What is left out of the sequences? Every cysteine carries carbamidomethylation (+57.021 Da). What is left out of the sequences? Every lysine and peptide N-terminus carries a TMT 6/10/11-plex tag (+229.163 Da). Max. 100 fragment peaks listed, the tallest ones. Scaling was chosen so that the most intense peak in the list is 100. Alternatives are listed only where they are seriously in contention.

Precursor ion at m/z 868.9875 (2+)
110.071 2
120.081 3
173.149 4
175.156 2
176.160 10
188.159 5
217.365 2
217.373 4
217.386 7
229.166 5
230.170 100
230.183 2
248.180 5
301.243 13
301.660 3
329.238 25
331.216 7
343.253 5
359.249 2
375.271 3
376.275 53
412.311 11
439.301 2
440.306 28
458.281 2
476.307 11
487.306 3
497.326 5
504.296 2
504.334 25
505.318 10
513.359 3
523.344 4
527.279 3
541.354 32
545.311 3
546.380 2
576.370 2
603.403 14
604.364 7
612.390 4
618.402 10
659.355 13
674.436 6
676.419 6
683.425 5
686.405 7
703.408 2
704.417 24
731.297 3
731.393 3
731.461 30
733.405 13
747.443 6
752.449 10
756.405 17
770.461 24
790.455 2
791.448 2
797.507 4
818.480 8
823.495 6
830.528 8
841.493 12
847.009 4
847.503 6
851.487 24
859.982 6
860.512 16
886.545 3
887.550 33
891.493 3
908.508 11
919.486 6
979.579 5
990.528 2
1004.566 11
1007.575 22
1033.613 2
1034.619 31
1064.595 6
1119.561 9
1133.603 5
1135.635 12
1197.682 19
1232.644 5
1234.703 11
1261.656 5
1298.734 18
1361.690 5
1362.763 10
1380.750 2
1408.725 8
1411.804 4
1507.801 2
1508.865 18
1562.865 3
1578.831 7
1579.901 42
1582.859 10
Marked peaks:
376.275 y1 +K
505.318 y2 +E
618.402 y3 +I
747.443 y4 +E
818.480 y5 +A
1004.566 y6 +W
1133.603 y7 +E
1261.656 y8 +Q
1408.725 y9 +F
329.238 b1 +V
476.307 b2 +F
604.364 b3 +Q
733.405 b4 +E
919.486 b5 +W
990.528 b6 +A
1119.561 b7 +E
1232.644 b8 +I
1361.690 b9 +E
359.249 y1-NH3
487.306 y2-H2O
301.243 a1
576.370 a3
891.493 a5
859.982 precursor-H2O^2
120.081 immonium F
230.170 cleaved tag
Assignment: VFQEWAEIEK, probability 99%
Elemental formula: C76[13C]8H127N15[15N]2O22 | Precursor error: +3.1 ppm | Matched intensity: 32% | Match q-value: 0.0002 | Species: Oceanidesulfovibrio marinus | Measured neutral mass: 1735.960 Da | Residues the ladder does not order: none

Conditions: The biological source of the sample is Oceanidesulfovibrio marinus. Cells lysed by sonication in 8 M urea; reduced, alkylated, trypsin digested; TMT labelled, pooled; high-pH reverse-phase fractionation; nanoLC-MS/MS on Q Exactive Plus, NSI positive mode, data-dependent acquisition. Recorded for this sample: run type: fraction series; strain: CS1; material: cells. Proteins were digested with trypsin. The measurements used Q Exactive Plus as the mass spectrometer and HCD for fragmentation.